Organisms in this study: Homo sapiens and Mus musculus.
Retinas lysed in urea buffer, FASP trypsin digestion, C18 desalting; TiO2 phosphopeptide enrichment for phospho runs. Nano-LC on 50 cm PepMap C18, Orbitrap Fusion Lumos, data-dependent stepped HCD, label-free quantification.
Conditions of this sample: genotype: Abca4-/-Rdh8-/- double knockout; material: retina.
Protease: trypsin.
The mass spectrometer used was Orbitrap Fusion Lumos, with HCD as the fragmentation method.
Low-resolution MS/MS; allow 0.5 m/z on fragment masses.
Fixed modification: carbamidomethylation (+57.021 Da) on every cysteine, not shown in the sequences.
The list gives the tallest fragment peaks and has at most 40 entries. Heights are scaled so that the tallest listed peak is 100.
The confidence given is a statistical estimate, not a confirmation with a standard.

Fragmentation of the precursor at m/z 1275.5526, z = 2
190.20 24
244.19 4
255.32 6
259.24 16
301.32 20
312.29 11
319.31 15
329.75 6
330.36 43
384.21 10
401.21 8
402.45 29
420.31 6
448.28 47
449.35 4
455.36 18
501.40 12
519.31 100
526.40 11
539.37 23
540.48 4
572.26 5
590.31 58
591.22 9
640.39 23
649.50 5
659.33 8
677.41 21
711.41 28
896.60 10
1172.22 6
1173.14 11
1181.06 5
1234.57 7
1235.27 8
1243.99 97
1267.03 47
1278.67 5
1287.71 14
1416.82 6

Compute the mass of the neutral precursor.
Take the m/z, subtract 1.00728, multiply what remains by 2, and you get 2549.091 Da.

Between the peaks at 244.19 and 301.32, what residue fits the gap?
The gap comes to 57.13. The residue that fits is glycine (G), residue mass 57.02.

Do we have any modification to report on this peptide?
Yes, modified as follows: acetylation on the N-terminus and oxidation on M1.

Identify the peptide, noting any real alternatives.
- [Acetyl]-M[Oxidation]EEAASQSLEEDFEGQATHTGPK (99%)

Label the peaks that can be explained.
y2	244.19
y3	301.32
y4	402.45
y5	539.37
y6	640.39
y7	711.41
y9	896.60
y12	1287.71
y13	1416.82
y22²⁺	1181.06
b1	190.20
b2	319.31
b3	448.28
b4	519.31
b5	590.31
b6	677.41
y22-H2O²⁺	1172.22
b4-H2O	501.40
b5-H2O	572.26
b6-H2O	659.33
a3	420.31
a6	649.50
prec-H2O²⁺	1267.03
b3 iso1	449.35
y5 iso1	540.48
b5 iso1	591.22